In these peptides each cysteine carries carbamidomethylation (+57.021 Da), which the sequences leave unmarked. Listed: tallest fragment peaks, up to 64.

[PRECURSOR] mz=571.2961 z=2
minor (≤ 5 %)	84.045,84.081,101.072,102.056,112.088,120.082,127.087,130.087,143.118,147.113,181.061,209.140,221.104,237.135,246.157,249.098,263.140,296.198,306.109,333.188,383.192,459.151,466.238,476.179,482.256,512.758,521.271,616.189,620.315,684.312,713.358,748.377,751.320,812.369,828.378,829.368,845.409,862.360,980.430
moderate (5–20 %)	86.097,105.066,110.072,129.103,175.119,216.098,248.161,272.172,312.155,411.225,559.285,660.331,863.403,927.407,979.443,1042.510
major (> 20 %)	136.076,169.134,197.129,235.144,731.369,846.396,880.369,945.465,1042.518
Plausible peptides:
* VPVN(deam)ATPESAR, probability 0.99
Precursor mass error: +0.1 ppm
Residues whose order the peaks leave open: P7-E8
Annotated peaks: 84.045 (imm. E-H2O), 102.056 (imm. E), 112.088 (imm. R-NH3), 169.134 (a2), 175.119 (y1), 197.129 (b2), 246.157 (y2), 296.198 (b3), 312.155 (PVN(deam) internal), 333.188 (y3), 383.192 (PVN(deam)A internal), 411.225 (b4), 512.758 (y10-H2O++), 559.285 (y5), 660.331 (y6), 713.358 (y7-H2O), 731.369 (y7), 828.378 (y8-H2O), 829.368 (y8-NH3), 846.396 (y8), 945.465 (y9), 1042.518 (y10)

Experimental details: Species sampled: Enterobacter cloacae. The digest was prepared with trypsin. Acquisition instrument: Q Exactive Plus. Multiply charged fragments may be listed at their singly charged m/z, since the data were charge-deconvoluted.